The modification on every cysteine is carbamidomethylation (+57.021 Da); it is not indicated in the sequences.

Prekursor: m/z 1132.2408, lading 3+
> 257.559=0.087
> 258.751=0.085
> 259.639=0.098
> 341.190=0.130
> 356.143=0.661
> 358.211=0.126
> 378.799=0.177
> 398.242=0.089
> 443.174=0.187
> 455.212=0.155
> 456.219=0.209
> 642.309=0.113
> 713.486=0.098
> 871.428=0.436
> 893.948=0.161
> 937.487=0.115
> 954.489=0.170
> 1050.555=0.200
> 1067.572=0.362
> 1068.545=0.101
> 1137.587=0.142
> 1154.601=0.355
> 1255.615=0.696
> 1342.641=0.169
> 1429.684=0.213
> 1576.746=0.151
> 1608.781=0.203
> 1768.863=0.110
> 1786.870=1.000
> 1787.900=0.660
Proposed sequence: TPNLSEAQLLSPEEVPLFSSPSSLGSLSAN(deam)GHK
Match probability: 90%
Modified residues: deamidation on N30
Monoisotopic mass: 3393.6940 Da
Share of listed intensity explained: 80%
Backbone bonds with an ion: 12 of 32
Source protein: phosphoserine transaminase (TGGT1_218780, S7V1C2)
Organism: Toxoplasma gondii
Neutral mass: 3393.701 Da
Residues whose order the peaks leave open: T1-E6, A7-L9, P12-V15, P16-L17, P21-L24, G25-A29, G31-K33
Ions assigned: 1786.870 y(18); 1255.615 y(13); 356.143 internal PEE; 871.428 y(9); 1067.572 b(10); 1154.601 b(11); 1429.684 y(15); 456.219 y(4); 1608.781 b(15); 1050.555 b(10)-NH3; 443.174 internal SPEE; 954.489 b(9); 1342.641 y(14); 893.948 y(18)^2; 455.212 internal PEEV; 1576.746 y(16); 1137.587 b(11)-NH3; 341.190 y(3); 358.211 internal PLF; 642.309 b(6); 1768.863 y(18)-H2O

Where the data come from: The sample was prepared from Toxoplasma gondii GT1. Enzymatic digestion was performed using trypsin. Spectra from Q Exactive Plus.